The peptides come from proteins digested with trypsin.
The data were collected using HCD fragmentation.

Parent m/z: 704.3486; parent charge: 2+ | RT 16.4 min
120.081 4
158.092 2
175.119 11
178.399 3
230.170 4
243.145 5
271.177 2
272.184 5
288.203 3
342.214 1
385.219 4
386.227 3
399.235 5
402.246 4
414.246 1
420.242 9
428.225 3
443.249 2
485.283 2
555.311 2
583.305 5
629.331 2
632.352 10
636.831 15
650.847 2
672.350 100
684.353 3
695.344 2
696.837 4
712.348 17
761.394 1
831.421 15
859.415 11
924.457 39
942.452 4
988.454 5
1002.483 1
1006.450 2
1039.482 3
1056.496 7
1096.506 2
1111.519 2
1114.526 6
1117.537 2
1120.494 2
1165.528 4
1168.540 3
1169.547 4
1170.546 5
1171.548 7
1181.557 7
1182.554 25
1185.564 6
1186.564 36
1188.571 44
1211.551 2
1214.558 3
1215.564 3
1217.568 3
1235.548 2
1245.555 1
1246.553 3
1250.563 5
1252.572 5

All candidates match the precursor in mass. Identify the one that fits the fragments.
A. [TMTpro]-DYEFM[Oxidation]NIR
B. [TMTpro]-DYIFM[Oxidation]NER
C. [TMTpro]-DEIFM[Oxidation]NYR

Answer A: [TMTpro]-DYEFM[Oxidation]NIR. A count of matched b and y ions gives 10 for A, 4 for B and 4 for C.

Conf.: firm
Labelled peaks:
175.119	y1 +R
288.203	y2 +I
402.246	y3 +N
988.454	y7
420.242	b1 +[TMTpro]-D
583.305	b2 +Y
712.348	b3 +E
859.415	b4 +F
1006.450	b5 +M[Oxidation]
1120.494	b6 +N
158.092	y1-NH3
271.177	y2-NH3
385.219	y3-NH3
485.283	y4-CH4SO
632.352	y5-CH4SO
761.394	y6-CH4SO
924.457	y7-CH4SO
942.452	b5-CH4SO
1056.496	b6-CH4SO
1215.564	b7-H2O
555.311	a2
684.353	a3
831.421	a4
672.350	prec-CH4SO^2
695.344	prec-H2O^2
120.081	F immonium